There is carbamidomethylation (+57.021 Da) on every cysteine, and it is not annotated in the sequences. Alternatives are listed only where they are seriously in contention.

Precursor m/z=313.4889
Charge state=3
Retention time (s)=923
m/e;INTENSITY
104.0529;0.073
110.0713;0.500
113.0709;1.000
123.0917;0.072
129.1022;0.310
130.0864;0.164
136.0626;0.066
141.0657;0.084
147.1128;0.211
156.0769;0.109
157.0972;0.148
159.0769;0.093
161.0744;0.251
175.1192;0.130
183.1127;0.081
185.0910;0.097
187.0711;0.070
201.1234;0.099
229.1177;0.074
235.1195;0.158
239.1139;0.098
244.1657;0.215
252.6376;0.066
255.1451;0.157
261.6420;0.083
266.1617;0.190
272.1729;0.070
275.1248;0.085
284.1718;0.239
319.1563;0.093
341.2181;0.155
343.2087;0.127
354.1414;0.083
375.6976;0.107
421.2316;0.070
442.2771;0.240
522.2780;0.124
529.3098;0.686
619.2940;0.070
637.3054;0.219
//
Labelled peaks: y1 +K at 147.1128, y2 +H at 284.1718, y3 +H at 421.2316, y4 +T at 522.2780, y4(2+) at 261.6420, y5 +D at 637.3054, y5(2+) at 319.1563, y6(2+) +L at 375.6976, y1-H2O at 129.1022, y1-NH3 at 130.0864, y2-H2O at 266.1617, y4-H2O(2+) at 252.6376, y5-H2O at 619.2940, a2 at 161.0744, DTH internal at 354.1414, imm(M) at 104.0529, imm(H) at 110.0713
Peptide: GMLDTHHK [0.99]
Precursor error: +0.9 ppm
Intensity explained: 41%
Backbone bonds with an ion: 6 of 7
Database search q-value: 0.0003
Precursor neutral mass: 937.445 Da
Order not fixed by the main ion series: G1-M2

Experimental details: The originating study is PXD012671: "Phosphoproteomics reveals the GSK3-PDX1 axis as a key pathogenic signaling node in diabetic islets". Organisms in this study: Homo sapiens and Mus musculus. Conditions of this sample: material: pancreatic islets. Cleaved with trypsin. Tandem mass spectra were obtained on Q Exactive by means of HCD fragmentation.